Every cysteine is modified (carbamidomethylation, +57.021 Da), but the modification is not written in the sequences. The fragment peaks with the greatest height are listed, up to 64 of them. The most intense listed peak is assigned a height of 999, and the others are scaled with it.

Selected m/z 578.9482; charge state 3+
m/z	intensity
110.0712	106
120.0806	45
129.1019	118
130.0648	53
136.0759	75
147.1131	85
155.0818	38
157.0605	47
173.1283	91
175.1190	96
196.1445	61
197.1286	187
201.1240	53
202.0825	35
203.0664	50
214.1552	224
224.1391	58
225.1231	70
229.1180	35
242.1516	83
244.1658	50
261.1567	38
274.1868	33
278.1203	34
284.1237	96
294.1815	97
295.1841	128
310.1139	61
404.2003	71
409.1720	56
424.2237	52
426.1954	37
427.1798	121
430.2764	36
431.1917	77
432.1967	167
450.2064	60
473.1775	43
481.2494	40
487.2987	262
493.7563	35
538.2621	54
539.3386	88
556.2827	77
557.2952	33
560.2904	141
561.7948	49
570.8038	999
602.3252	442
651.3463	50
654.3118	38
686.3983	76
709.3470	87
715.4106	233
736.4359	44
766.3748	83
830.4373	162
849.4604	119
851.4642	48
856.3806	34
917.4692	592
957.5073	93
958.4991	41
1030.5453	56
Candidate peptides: {"SNSSHLTELDLNYNK": "fairly confident, 90%"}
Elemental formula: C73H115N21O28
Precursor error: +0.4 ppm
Backbone bonds with an ion: 8 of 14
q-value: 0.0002
Organism: Scophthalmus maximus
Interpreted peaks: 110.0712 [H immonium]; 129.1019 [y1-H2O]; 136.0759 [Y immonium]; 147.1131 [y1]; 202.0825 [b2]; 261.1567 [y2]; 424.2237 [y3]; 538.2621 [y4]; 651.3463 [y5]; 766.3748 [y6]; 856.3806 [b8]
Further peaks fit a co-eluting peptide: QLSDLDGGVVR/2 at m/z 579.81, with 175.1190 [y1]; 242.1516 [b2]; 274.1868 [y2]; 430.2764 [y4]; 487.2987 [y5]; 557.2952 [b5]; 602.3252 [y6]; 715.4106 [y7]; 830.4373 [y8]; 917.4692 [y9]

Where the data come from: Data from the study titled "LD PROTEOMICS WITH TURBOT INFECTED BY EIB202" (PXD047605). The sample is from Scophthalmus maximus. Conditions of this sample: material: liver lipid droplets; time: 48 hours post-injection; treatment: PBS injection (control). The peptides result from digestion with trypsin. Note that the data were acquired on Q Exactive HF with HCD fragmentation.